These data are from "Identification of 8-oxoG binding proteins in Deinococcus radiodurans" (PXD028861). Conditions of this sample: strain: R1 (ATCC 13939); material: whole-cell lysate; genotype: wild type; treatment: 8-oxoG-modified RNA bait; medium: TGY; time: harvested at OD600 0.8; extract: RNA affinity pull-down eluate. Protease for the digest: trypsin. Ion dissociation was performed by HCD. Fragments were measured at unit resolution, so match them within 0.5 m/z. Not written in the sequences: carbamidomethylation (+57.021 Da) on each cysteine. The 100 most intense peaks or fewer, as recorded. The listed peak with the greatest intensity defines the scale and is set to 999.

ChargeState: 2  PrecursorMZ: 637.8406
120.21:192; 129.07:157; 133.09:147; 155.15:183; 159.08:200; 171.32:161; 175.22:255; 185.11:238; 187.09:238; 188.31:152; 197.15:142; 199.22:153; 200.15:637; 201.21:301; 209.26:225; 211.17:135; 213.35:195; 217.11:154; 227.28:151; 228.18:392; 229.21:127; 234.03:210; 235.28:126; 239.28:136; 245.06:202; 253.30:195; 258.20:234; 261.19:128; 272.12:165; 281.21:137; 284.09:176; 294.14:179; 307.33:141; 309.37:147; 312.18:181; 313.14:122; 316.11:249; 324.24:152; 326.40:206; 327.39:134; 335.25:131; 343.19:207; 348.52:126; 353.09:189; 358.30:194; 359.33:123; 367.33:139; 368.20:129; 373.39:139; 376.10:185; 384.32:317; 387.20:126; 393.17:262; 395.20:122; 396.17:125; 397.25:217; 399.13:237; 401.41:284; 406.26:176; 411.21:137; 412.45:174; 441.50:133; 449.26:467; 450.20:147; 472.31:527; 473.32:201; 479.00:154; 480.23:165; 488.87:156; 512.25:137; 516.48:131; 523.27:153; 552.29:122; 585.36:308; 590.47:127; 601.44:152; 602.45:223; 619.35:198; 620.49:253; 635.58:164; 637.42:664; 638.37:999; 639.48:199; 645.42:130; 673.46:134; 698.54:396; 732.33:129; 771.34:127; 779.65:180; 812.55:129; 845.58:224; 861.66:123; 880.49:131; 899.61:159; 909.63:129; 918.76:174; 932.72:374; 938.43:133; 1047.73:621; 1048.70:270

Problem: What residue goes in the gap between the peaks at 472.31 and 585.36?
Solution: It works out to 113.05, which fits leucine or isoleucine (L/I) (residue mass 113.08).

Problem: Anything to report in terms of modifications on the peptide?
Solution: No reportable modification.

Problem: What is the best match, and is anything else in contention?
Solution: NLDSFLLAPER (prob. 0.99)

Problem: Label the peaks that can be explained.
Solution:
- a2, 200.15
- y9, 1047.73
- y4, 472.31
- y6, 698.54
- b2, 228.18
- y8, 932.72
- y5, 585.36
- y3, 401.41
- y9 isotope, 1048.70
- y1, 175.22
- y7, 845.58
- b3, 343.19
- y4 isotope, 473.32
- imm. F, 120.21
- b2-NH3, 211.17